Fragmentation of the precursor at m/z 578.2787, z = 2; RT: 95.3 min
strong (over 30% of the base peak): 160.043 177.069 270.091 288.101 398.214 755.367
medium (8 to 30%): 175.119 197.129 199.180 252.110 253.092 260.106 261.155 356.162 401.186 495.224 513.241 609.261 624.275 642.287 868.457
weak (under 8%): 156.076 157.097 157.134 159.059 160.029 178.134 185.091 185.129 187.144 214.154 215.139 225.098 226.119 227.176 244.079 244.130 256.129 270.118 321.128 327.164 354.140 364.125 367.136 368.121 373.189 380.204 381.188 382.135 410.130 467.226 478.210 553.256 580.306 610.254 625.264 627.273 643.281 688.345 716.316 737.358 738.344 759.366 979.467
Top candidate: [Formyl]-MQILEDHNK (prob. 0.90)
PTMs: formylation on the N-terminus; Elemental formula: C48H78N14O17S; Calculated mass: 1154.5390 Da; Precursor mass error: +3.3 ppm; Bonds covered: 7 of 8; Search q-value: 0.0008; Neutral mass: 1154.543 Da
Peaks accounted for: 261.16 -> y2, 398.21 -> y3, 513.24 -> y4, 642.29 -> y5, 755.37 -> y6, 868.46 -> y7, 160.04 -> b1, 288.10 -> b2, 401.19 -> b3, 244.13 -> y2-NH3, 380.20 -> y3-H2O, 381.19 -> y3-NH3, 624.28 -> y5-H2O, 737.36 -> y6-H2O, 738.34 -> y6-NH3, 270.09 -> b2-H2O, 260.11 -> a2, 373.19 -> a3, 199.18 -> internal IL-CO, 225.10 -> internal DH-CO, 227.18 -> internal IL, 252.11 -> internal HN, 253.09 -> internal DH, 364.13 -> internal EDH-H2O, 367.14 -> internal DHN, 382.14 -> internal EDH

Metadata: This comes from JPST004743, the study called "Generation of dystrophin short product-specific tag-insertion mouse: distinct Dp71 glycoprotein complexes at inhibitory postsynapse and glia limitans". The sample analysed here came from Mus musculus. The protease used was trypsin. MS instrument: Q Exactive | fragmentation: HCD.